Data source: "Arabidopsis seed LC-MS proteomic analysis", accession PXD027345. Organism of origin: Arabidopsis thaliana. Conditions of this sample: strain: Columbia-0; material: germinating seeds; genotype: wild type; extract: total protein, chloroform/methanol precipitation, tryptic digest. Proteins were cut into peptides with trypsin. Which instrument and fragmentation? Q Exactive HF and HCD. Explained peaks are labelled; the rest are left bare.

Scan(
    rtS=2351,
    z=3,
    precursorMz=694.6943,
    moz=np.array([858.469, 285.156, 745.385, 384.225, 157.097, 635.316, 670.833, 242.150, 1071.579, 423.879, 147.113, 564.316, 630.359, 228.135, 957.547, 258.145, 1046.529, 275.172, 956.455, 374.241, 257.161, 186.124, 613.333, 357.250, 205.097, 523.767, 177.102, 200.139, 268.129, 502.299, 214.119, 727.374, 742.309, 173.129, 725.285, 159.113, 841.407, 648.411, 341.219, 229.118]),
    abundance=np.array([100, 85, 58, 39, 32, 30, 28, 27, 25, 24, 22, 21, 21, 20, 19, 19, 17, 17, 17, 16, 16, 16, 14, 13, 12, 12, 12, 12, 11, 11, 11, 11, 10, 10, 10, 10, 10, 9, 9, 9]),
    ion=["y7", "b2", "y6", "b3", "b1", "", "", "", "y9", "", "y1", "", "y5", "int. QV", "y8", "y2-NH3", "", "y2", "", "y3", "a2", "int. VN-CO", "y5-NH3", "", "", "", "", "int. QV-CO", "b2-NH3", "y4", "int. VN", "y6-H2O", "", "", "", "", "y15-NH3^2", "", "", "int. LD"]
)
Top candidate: [Carbamyl]-IQVVNDNGQNVLDQQVQK
Reliability: 0.90
Precursor error: +5.2 ppm
Matched intensity: 69%
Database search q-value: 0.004
Order not fixed by the main ion series: V4-Q9